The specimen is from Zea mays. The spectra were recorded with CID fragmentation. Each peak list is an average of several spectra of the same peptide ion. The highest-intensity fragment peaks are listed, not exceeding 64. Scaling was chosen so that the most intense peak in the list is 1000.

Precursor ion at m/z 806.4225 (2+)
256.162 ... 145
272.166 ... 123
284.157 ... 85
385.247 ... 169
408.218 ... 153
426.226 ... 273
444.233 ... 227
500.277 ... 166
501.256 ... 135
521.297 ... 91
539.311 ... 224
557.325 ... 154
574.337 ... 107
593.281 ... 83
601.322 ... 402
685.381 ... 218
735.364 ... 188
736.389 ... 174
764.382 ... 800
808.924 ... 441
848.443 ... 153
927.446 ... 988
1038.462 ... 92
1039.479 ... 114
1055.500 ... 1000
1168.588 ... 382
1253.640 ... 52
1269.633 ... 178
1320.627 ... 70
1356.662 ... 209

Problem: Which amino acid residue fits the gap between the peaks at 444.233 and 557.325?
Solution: The residue mass of leucine or isoleucine (L/I) is 113.084, which matches the gap of 113.092.

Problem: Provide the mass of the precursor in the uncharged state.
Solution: In daltons, 1610.830, from (m/z − 1.00728) × 2.

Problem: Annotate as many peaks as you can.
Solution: 272.166 y2 +PR; 385.247 y3 +L; 500.277 y4 +D; 601.322 y5 +T; 764.382 y6 +Y; 927.446 y7 +Y; 1055.500 y8 +Q; 1168.588 y9 +L; 1269.633 y10 +T; 1356.662 y11 +S; 735.364 y12^2 +I; 256.162 b3 +AAI; 444.233 b5 +ST; 557.325 b6 +L; 685.381 b7 +Q; 848.443 b8 +Y; 1038.462 y8-NH3; 426.226 b5-H2O; 539.311 b6-H2O; 1039.479 y8-NH3 iso1

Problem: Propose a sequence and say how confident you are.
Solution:
- AAISTLQYYTDLPR [near certain, 99%]

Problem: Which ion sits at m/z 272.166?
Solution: The annotation at m/z 272.166 is y2, which stands for the last 2 residues (PR), charge 1+.

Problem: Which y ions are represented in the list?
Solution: y2, y3, y4, y5, y6, y7, y8, y9, y10, y11 and y12.